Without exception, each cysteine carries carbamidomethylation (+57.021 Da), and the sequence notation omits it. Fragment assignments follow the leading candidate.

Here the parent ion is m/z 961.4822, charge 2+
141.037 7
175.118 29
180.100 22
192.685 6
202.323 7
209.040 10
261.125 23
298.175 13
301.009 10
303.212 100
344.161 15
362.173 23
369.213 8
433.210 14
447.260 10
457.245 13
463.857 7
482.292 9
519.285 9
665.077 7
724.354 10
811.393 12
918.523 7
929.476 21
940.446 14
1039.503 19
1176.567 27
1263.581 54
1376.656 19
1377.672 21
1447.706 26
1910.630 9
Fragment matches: 175.118 = y1 | 303.212 = y2 | 519.285 = y4 | 811.393 = y6 | 940.446 = y7 | 1039.503 = y8 | 1176.567 = y9 | 1263.581 = y10 | 1376.656 = y11 | 1447.706 = y12 | 724.354 = y12²⁺ | 261.125 = b2 | 362.173 = b3 | 298.175 = b3-CH4SO | 344.161 = b3-H2O | 457.245 = b4-H2O | 482.292 = b5-CH4SO | 433.210 = M[+15.9949]TIA internal
Ranked matches:
  IM[+15.9949]TIAISHVEYETDKR [0.99]
Modifications: oxidation on M2
Calculated mass: 1920.9615 Da
Mass error: -6.1 ppm
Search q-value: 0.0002
From protein: Elongation factor Tu (tufB, A0A0K2G9S8)
Protein's organism: Nitrospira moscoviensis
Neutral mass: 1920.950 Da
Order not fixed by the main ion series: I1-M2, Y11-E12, T13-D14

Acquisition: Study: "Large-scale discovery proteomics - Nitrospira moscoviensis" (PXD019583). Organism: Nitrospira moscoviensis. Sample details: run type: fraction series; strain: M-1; genome: NZ_CP011801.1; material: cells; medium: NOB mineral salts medium with nitrite; setting: membrane bioreactor, steady state; extract: soluble protein fraction, high pH reversed-phase fractionated; fraction: high pH fraction 5. Digestion was done with trypsin. Instrument of acquisition: Q Exactive.